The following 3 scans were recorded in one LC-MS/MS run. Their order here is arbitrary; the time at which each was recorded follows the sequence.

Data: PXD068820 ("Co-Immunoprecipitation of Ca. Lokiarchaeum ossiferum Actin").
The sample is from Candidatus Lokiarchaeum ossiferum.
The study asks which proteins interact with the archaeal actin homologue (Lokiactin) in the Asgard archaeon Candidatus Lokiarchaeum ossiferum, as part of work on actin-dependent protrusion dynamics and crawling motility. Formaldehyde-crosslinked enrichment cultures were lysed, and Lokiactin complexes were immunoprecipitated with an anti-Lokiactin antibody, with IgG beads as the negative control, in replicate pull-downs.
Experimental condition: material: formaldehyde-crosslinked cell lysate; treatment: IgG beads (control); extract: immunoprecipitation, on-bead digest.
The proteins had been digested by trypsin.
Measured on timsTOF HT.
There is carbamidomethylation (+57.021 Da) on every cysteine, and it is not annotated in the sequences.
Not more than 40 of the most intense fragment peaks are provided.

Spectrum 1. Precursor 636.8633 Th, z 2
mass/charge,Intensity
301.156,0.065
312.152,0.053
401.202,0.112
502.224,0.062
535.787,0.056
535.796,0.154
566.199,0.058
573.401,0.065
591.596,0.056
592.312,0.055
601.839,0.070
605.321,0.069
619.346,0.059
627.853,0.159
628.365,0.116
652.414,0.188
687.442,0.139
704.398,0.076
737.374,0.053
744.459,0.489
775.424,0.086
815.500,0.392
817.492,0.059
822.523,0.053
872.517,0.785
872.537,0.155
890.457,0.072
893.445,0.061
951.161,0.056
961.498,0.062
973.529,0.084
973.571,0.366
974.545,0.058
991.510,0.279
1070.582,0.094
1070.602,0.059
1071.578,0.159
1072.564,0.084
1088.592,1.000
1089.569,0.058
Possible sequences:
1. AIDTGAGNSLLLK - very strong
Identified fragments: y5 at 573.401 | y6 +N at 687.442 | y7 +G at 744.459 | y8 +A at 815.500 | y9 +G at 872.517 | y10 +T at 973.571 | y11 +D at 1088.592 | b4 at 401.202 | y11-H2O at 1070.582 | y11-NH3 at 1071.578 | y11-H2O++ at 535.796 | prec-H2O++ at 627.853
Recorded at 40.0 min

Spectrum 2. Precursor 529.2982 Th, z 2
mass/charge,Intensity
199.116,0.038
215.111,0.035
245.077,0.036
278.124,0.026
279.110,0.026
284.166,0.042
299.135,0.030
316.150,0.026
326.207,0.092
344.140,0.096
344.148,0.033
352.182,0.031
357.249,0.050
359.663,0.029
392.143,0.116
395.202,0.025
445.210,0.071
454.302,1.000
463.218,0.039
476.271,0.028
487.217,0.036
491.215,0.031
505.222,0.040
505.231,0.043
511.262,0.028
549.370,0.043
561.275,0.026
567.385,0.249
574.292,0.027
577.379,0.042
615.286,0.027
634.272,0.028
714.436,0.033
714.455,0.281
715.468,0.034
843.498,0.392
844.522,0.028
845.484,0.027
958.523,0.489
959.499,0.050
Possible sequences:
1. VDEFLPPLK - very strong
Identified fragments: y3 +PLK at 357.249 | y4 +P at 454.302 | y5 +L at 567.385 | y6 +F at 714.455 | y7 +E at 843.498 | y8 +D at 958.523 | b3 +VDE at 344.148 | b4 +F at 491.215 | a3 at 316.150 | a4 at 463.218 | int(DE) at 245.077 | int(DEF) at 392.143 | int(DEFL) at 505.231
Recorded at 46.0 min

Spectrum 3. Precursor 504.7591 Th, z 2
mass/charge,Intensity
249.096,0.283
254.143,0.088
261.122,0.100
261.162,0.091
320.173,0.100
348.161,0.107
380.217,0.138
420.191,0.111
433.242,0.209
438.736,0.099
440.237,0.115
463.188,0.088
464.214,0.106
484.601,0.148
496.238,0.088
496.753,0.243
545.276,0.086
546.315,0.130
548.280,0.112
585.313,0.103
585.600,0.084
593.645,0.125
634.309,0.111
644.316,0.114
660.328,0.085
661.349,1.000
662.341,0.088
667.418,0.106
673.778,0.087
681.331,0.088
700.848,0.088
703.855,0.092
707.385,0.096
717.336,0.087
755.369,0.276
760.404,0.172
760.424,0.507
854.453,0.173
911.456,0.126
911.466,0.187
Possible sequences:
1. [-17.0265]-QHVDLTGQK - very strong
Identified fragments: y4 at 433.242 | y5 +L at 546.315 | y6 +D at 661.349 | y7 +V at 760.424 | b2 +[-17.0265]-QH at 249.096 | b3 +V at 348.161 | b4 +D at 463.188 | y6-NH3 at 644.316 | y8-H2O++ at 440.237 | a3 at 320.173 | prec-NH3++ at 496.238
Recorded at 24.8 min